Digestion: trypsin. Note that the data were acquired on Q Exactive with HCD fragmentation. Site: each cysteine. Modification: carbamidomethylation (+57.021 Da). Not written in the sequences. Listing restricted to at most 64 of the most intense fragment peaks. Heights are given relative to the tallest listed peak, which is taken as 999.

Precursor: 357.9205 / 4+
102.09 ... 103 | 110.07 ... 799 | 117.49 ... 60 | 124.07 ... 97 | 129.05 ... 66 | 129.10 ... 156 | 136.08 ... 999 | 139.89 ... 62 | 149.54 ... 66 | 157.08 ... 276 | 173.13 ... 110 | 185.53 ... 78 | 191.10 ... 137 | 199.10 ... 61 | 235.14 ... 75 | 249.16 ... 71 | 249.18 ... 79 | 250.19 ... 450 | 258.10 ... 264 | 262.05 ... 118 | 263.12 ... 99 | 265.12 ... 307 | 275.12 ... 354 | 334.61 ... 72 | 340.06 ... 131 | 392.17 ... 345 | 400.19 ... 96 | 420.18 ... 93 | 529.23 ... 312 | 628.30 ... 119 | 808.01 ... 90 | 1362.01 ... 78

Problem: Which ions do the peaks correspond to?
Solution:
136.08 → Y immonium
110.07 → H immonium
275.12 → b2
392.17 → y3
529.23 → y4
265.12 → y4++
628.30 → y5
263.12 → b4++
420.18 → b3-H2O

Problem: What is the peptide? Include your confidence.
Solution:
1. HHYSLYVHGCR (99%)

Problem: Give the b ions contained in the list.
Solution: b2 and b4.

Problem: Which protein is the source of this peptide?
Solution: Calsyntenin-1 (CLSTN1, O94985, Homo sapiens), residues 416 to 426; number of other genes with the same peptide: 1.